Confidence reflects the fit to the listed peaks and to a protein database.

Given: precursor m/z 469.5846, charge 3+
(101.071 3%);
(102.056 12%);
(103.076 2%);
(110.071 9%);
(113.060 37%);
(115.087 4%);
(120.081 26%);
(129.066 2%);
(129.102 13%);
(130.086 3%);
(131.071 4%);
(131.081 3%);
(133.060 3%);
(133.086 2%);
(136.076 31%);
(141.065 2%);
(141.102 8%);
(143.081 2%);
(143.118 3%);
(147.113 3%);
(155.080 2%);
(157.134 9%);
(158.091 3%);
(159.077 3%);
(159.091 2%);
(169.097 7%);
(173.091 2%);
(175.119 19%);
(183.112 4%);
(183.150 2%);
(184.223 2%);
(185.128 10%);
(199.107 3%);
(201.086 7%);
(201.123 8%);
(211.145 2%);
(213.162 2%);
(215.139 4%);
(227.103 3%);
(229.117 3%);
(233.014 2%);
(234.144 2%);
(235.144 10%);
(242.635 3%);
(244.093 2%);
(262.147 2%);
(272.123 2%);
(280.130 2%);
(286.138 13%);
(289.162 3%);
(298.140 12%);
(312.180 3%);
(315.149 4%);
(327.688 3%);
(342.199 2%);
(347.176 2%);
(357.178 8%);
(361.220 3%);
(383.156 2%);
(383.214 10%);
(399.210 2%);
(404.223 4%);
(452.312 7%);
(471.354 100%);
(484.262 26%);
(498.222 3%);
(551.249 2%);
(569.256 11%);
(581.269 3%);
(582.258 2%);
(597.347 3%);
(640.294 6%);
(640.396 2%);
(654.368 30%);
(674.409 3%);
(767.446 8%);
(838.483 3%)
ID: APEAAEALGLTAHR, 99%
Molecular formula: C60H99N19O20
Calculated mass: 1405.7314 Da
Error: +0.4 ppm
Intensity explained: 32%
Order taken from the database: A1-P2, A4-E6
Peak assignments: Imm-E 102.056, Imm-H 110.071, a2 141.102, y1-17 158.091, b2 169.097, y1 175.119, y4^2 242.635, int EAA 272.123, b3-18 280.130, b3 298.140, y2 312.180, y6^2 327.688, y3 383.214, y4 484.262, int PEAAE 498.222, b6-18 551.249, b6 569.256, y5 597.347, b7 640.294, y6 654.368, y7 767.446, y8 838.483

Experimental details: The enzyme used for digestion was trypsin. Instrument: Q Exactive HF, HCD.